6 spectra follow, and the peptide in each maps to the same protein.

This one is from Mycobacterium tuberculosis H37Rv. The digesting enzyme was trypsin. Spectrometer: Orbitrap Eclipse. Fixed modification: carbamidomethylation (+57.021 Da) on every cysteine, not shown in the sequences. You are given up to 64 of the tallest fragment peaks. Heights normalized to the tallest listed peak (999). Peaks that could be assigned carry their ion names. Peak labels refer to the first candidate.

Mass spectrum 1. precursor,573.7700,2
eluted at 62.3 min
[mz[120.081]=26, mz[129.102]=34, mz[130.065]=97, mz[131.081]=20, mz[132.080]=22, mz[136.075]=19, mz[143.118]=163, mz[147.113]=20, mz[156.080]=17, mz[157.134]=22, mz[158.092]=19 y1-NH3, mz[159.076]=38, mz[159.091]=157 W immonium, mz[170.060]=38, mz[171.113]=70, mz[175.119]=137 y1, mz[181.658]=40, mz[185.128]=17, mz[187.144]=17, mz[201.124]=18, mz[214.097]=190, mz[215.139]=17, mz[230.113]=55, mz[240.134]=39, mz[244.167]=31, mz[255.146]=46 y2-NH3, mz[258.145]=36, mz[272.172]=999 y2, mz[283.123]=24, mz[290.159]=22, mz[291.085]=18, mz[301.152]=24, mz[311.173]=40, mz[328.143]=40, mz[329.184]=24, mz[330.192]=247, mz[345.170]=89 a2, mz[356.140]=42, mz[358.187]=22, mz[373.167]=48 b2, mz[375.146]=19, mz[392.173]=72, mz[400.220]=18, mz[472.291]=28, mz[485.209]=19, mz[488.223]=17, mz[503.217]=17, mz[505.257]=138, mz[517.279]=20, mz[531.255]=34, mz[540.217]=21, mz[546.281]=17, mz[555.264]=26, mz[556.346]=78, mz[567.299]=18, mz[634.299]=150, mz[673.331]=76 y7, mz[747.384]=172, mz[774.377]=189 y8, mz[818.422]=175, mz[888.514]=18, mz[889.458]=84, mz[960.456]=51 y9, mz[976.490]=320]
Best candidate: WWTSGAADPR
Confidence: very strong, 99%
Could also be: none close
Likely interfering peptide: AVSAALEIGCR/2 at m/z 573.80, with 171.11 b2, 258.15 b3, 329.18 b4, 392.17 y3, 400.22 b5, 505.26 y4, 634.30 y5, 747.38 y6, 818.42 y7, 889.46 y8, 976.49 y9

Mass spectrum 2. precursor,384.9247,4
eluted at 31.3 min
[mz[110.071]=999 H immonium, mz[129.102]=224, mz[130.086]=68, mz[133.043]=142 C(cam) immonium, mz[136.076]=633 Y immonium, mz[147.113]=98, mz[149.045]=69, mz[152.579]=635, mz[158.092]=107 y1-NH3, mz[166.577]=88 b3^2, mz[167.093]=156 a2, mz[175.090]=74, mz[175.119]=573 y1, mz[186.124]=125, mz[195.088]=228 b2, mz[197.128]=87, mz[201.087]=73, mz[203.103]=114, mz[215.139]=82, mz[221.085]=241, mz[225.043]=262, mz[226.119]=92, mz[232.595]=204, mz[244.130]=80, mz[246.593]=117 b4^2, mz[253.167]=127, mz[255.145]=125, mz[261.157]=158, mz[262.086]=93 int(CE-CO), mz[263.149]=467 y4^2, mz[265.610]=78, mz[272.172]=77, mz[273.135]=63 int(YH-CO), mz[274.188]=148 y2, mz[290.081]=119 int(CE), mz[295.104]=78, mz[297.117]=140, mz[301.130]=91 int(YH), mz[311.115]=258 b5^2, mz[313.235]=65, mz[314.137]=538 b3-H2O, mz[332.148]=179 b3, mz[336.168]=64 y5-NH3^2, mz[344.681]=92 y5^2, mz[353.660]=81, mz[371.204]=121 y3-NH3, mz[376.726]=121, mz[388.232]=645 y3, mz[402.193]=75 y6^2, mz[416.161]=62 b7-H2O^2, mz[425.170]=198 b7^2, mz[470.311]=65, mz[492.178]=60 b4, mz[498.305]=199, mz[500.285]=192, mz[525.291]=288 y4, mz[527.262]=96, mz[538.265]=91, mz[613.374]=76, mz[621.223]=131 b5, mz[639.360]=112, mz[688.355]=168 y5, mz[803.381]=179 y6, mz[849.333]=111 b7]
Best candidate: HGHCEIDYHNVR
Confidence: very strong, 99%
Could also be: none close

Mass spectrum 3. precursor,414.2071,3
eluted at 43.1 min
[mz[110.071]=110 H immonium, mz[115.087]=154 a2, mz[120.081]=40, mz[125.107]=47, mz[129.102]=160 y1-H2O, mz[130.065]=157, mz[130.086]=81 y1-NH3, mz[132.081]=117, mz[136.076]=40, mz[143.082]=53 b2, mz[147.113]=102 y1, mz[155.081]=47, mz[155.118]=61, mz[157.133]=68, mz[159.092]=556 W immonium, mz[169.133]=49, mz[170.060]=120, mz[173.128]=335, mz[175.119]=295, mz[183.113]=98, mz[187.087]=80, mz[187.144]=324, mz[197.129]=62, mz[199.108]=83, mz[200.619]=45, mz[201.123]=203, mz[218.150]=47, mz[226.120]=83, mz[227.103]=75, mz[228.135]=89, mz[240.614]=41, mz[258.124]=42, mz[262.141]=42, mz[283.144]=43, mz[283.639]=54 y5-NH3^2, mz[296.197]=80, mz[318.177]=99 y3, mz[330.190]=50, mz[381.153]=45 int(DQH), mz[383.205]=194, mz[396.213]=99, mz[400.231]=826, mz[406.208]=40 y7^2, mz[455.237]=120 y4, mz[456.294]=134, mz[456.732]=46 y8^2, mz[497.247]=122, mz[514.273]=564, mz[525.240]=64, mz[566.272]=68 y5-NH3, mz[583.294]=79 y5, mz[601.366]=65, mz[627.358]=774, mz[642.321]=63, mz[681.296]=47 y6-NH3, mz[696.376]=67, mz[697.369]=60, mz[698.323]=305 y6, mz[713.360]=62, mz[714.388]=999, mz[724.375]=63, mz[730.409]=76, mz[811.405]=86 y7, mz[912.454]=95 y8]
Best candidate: AAWTIDQHGNK
Confidence: very strong, 99%
Could also be: none close
Likely interfering peptide: LSLNPQR/2 at m/z 414.24, with 175.12 y1, 201.12 b2, 400.23 y3, 514.27 y4, 627.36 y5, 714.39 y6

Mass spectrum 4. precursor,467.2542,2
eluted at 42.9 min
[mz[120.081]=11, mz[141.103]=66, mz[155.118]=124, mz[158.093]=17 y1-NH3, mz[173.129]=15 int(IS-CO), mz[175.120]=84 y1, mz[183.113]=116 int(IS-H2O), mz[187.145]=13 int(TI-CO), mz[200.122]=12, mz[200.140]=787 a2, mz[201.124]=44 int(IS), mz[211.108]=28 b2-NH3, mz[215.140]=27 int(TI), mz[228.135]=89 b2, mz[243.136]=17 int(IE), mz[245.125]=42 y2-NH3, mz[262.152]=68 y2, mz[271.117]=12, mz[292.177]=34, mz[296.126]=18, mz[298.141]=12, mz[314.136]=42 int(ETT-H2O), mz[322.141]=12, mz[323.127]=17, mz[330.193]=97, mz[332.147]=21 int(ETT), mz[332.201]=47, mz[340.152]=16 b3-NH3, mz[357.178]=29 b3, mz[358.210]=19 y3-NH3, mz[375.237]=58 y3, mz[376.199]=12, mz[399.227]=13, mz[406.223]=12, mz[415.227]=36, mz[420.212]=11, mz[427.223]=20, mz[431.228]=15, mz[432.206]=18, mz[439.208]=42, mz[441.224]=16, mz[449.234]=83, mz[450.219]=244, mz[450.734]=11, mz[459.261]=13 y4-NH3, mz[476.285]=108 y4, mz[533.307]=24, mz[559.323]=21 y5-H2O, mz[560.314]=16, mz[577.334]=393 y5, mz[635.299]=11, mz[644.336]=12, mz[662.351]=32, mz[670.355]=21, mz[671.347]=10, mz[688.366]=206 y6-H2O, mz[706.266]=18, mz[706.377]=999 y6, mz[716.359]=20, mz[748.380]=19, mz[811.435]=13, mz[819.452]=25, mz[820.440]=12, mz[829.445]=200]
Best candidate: NIETTISR
Confidence: very strong, 99%
Could also be: none close

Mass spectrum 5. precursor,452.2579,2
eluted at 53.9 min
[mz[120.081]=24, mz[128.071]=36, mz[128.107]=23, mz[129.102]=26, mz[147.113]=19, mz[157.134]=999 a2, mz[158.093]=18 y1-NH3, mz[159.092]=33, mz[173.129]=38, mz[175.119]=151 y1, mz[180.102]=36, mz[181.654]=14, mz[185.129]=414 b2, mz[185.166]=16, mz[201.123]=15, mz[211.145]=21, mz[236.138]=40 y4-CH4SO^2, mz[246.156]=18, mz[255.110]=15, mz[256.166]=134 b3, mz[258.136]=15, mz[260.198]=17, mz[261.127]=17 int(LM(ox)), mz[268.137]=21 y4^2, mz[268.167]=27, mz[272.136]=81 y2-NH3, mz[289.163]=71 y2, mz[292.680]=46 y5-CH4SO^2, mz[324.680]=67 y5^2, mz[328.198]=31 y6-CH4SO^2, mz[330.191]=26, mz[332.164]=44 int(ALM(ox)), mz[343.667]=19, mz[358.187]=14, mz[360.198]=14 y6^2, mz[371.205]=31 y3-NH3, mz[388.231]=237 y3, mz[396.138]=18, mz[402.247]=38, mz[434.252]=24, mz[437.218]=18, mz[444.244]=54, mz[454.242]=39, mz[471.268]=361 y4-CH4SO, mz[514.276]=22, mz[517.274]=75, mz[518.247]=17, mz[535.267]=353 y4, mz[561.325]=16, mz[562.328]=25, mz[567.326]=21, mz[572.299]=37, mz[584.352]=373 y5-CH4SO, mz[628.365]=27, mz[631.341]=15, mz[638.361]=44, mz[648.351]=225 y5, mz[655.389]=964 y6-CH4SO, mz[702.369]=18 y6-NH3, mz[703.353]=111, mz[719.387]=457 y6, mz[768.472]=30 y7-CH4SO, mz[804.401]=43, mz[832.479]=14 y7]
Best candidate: ALALM(ox)VNR
Confidence: very strong, 99%
Could also be: none close

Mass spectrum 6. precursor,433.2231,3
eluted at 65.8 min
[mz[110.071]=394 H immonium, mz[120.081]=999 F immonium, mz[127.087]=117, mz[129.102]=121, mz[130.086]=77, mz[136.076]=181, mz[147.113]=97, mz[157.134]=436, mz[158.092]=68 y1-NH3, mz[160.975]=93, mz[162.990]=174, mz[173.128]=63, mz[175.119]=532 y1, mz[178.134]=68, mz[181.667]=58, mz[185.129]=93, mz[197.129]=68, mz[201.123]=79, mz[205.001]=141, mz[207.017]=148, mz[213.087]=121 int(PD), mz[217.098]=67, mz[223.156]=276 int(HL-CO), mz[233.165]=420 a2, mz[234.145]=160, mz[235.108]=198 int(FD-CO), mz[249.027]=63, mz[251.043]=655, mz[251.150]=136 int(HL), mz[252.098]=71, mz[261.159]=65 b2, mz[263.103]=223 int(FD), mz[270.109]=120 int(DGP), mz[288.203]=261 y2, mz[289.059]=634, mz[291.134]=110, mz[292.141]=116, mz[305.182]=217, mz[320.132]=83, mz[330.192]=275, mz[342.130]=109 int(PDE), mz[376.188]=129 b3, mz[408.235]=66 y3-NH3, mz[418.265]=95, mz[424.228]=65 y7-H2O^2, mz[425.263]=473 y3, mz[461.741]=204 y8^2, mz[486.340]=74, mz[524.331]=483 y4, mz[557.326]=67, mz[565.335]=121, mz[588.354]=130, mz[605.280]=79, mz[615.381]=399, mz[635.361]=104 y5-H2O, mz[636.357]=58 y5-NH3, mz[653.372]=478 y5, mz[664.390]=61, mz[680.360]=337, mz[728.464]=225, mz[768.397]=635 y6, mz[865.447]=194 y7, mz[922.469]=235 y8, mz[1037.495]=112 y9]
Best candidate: IFDGPDEVHLR
Confidence: very strong, 99%
Could also be: none close

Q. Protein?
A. Probable acyl-CoA dehydrogenase FadE2 (fadE2, P96831).

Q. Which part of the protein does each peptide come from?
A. NIETTISR (147-154), WWTSGAADPR (166-175), HGHCEIDYHNVR (222-233), ALALMVNR (272-279), AAWTIDQHGNK (317-327), IFDGPDEVHLR (378-388).

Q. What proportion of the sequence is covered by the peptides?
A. They account for 60 of the protein's 407 residues (15%).